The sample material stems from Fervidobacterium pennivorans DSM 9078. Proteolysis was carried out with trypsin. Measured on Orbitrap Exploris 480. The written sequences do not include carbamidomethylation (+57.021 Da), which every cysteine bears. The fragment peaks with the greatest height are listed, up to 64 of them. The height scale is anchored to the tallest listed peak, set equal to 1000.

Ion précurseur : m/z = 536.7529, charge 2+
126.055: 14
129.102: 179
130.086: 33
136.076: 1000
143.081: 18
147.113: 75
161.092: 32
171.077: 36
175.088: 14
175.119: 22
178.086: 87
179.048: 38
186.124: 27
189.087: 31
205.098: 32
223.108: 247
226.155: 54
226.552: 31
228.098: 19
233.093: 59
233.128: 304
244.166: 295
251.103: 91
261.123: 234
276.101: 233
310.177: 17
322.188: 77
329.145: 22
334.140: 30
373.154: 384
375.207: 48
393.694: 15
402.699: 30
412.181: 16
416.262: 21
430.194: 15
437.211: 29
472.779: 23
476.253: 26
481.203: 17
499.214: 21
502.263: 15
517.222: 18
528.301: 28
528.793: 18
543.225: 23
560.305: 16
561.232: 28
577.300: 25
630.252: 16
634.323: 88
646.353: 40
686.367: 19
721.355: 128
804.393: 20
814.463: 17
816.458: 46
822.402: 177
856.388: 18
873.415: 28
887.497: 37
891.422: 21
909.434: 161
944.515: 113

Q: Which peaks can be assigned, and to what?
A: Y immonium = 136.076, y2+ = 244.166, a2+ = 223.108, y1-H2O+ = 129.102, y8+ = 822.402, y9+ = 909.434, y7+ = 721.355, b2+ = 251.103, y6+ = 634.323, y1+ = 147.113, b2-H2O+ = 233.093, y2-H2O+ = 226.155, y3+ = 375.207, ST-H2O internal = 171.077, y1-NH3+ = 130.086, ST-CO internal = 161.092, ST internal = 189.087, b3-H2O+ = 334.140, y8-H2O++ = 402.699, y4+ = 476.253, y5+ = 577.300, y9-H2O+ = 891.422, y8-H2O+ = 804.393

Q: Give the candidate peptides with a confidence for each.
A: YSTSGTTMPK 0.99